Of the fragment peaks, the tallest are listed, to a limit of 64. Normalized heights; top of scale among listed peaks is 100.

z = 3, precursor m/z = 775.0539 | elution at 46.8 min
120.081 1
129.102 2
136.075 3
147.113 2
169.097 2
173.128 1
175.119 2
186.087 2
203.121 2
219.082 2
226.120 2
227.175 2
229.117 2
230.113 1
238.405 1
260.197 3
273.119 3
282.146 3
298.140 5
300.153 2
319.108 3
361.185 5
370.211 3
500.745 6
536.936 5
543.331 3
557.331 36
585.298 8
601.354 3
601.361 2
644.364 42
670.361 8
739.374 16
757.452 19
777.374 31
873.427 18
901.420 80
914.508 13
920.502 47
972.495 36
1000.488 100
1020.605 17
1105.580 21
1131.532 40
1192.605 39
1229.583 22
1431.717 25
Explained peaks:
y1 +K	147.113
y2 +L	260.197
y5 +PAE	557.331
y6 +S	644.364
y7 +L	757.452
y8 +Y	920.502
y10 +GQ	1105.580
y11 +S	1192.605
b6	670.361
b8 +C(+57.02)A	901.420
b9 +V	1000.488
b9^2	500.745
b10 +M	1131.532
y1-H2O	129.102
a8	873.427
a9	972.495
internal-PA	169.097
internal-GQ	186.087
internal-MS	219.082
internal-EV	229.117
internal-SGQ	273.119
internal-PAE	298.140
internal-SC(+57.02)A	319.108
imm(Y)	136.075
Top candidate: RPTEVSC(+57.02)AVMSGQYLSPAELK (0.99)
Modified residues: carbamidomethylation on C7; Elemental formula: C99H163N27O33S2; Matched intensity: 75%; Bonds covered: 11 of 20; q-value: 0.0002; Source protein: Uncharacterized protein (CHLRE_06g272850v5, A8HVP7); Location: 154-174; Protein's organism: Chlamydomonas reinhardtii

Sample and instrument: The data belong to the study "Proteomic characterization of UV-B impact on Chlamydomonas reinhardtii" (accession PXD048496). The sample material stems from Chlamydomonas reinhardtii. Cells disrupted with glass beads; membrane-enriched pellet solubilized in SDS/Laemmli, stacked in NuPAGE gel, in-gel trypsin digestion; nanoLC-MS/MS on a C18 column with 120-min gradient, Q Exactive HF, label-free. Sample conditions: material: cells, membrane-enriched pellet; treatment: UV-B; time: 16 h; medium: High Salt Medium. Digested with trypsin. Note that the instrument was Q Exactive HF.